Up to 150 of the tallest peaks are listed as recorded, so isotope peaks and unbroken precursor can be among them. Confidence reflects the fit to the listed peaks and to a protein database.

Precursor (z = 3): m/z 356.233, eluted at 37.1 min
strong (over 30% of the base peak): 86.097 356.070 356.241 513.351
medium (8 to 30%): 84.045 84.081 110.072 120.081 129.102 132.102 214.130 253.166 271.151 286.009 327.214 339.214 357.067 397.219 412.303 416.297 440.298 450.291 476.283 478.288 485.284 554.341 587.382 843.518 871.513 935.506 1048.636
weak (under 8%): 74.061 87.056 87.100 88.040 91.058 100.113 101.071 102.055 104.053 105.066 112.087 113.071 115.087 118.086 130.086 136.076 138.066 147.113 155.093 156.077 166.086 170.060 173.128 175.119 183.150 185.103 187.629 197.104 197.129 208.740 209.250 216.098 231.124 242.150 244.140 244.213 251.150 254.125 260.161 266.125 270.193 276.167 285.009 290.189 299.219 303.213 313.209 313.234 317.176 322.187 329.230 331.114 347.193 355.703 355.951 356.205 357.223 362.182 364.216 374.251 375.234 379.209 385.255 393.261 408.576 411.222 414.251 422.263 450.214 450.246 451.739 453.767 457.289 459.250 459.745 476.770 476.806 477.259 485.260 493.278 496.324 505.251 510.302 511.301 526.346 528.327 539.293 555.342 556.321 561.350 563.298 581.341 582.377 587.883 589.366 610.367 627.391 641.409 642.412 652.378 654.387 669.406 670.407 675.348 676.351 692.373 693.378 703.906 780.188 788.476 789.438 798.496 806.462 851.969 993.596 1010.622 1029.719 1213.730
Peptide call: GRILNPLRK - 0.99
Formula: C47H87N17O11
Calculated monoisotopic mass: 1065.6771 Da
Bonds covered: 7 of 8
Protein match: FH2 domain-containing protein 1 (FHDC1, Q9C0D6)
Species: Homo sapiens
Stretches of unproven order: G1-R2
Peaks accounted for:
74.06	y1^2+
84.08	imm K-17
86.10	imm L/I
87.06	imm N
87.10	imm L/I 13C
112.09	imm R-17
129.10	y1-18
130.09	y1-17
147.11	y1
197.10	b2-17
214.13	b2
299.22	a3
303.21	y2
327.21	b3
412.30	a4
416.30	y3
440.30	b4
496.32	y4-17
513.35	y4
526.35	a5
554.34	b5
555.34	b5 13C
610.37	y5-17
627.39	y5

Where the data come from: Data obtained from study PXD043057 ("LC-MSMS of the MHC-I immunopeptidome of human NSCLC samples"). Sampled organism(s): Homo sapiens. Sample details: material: lung tumor tissue; clinical group: non-small cell lung carcinoma; extract: MHC class I immunoprecipitation (W6/32), eluted peptides. Data were acquired on peptides that had not been treated with a protease. Acquired on orbitrap.